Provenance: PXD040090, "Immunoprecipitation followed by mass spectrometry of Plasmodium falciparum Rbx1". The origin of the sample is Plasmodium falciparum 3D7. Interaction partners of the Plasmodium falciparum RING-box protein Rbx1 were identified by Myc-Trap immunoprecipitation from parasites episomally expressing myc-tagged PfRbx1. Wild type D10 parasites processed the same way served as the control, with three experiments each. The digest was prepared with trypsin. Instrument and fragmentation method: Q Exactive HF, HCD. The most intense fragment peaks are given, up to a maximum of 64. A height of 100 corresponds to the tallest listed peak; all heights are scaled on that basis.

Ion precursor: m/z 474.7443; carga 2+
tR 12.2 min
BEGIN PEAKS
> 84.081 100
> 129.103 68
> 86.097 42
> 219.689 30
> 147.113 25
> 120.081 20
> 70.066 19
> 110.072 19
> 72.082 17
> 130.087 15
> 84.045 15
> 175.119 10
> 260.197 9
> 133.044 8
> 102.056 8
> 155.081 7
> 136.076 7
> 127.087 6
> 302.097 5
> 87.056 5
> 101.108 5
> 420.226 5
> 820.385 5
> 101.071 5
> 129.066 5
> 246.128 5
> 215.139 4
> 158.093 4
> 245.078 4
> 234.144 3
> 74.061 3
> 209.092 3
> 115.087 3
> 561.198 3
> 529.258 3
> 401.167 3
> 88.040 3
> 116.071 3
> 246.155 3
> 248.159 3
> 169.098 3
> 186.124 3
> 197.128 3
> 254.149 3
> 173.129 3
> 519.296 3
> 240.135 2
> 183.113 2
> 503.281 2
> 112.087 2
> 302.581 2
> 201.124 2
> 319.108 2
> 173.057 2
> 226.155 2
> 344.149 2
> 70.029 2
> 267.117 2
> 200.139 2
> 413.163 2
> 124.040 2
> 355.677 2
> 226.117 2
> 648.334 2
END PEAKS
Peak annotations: y1+ +K (147.113), y2+ +I (260.197), y3+ +C(cam) (420.226), y4+ +V (519.296), y5+ +E (648.334), y7+ +GD (820.385), b2+ +KG (186.124), b5+ +DEV (529.258), y1-H2O+ (129.103), y1-NH3+ (130.087), b2-NH3+ (169.098), b4-NH3+ (413.163), a1+ (101.108), internal-GDE (302.097), internal-GDEV (401.167), Imm-V (72.082), Imm-E-H2O (84.045), Imm-K-NH3 (84.081), Imm-L/I (86.097), Imm-D (88.040), Imm-E (102.056), Imm-C(cam) (133.044)
Ranked matches:
* KGDEVC(cam)IK [high]
Chemical formula: C39H69N11O14S; Share of listed intensity explained: 62%; Bond coverage: 7 of 7; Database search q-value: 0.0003; Taxon: Plasmodium falciparum; Precursor neutral mass: 947.474 Da